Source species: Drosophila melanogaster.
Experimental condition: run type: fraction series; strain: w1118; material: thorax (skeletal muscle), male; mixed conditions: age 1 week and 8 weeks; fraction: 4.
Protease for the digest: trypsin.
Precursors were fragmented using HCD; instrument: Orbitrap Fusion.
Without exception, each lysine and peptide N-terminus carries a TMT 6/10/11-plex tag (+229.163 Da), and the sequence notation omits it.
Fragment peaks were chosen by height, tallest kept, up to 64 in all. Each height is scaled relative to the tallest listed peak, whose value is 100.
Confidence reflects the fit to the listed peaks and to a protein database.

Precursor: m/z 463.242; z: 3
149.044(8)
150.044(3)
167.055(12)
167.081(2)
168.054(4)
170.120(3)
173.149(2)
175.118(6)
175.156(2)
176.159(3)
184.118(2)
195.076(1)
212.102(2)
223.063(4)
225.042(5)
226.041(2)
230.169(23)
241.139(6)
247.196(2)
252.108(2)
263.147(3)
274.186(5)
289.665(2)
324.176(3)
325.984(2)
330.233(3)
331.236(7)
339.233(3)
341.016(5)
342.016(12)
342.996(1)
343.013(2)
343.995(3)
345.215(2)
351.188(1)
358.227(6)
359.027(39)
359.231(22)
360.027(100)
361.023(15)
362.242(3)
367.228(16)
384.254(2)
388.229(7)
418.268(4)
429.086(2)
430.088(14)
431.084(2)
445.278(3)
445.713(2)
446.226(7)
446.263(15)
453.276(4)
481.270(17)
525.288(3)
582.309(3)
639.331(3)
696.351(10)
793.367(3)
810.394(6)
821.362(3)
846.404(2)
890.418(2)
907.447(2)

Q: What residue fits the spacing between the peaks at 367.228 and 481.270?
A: Measured gap 114.042 versus residue mass 114.043: a match to asparagine (N).

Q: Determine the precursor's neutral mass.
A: Result 1386.704 Da; calc: (m/z − 1.00728) × 3.

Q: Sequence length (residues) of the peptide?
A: Its length is 11 residues.

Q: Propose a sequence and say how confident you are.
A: HNPNGGGHNVR
Posterior probability: 99%

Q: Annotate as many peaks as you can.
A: 175.118 = y1+, 274.186 = y2+, 388.229 = y3+, 525.288 = y4+, 263.147 = y4++, 582.309 = y5+, 639.331 = y6+, 696.351 = y7+, 810.394 = y8+, 907.447 = y9+, 367.228 = b1+, 184.118 = b1++, 481.270 = b2+, 241.139 = b2++, 289.665 = b3++, 793.367 = y8-NH3+, 890.418 = y9-NH3+, 445.713 = y9-NH3++, 846.404 = b7-NH3+, 339.233 = a1+, 453.276 = a2+, 252.108 = GGH internal, 230.169 = cleaved tag

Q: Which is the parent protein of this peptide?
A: Spaghetti-squash activator, isoform C (sqa, A1Z7Y7), residues 865 to 875.

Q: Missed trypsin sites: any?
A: Zero.

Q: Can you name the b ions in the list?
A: b1, b2 and b3.

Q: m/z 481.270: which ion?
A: You are looking at b2+ at m/z 481.270, which corresponds to the first 2 residues (HN), charge 1+.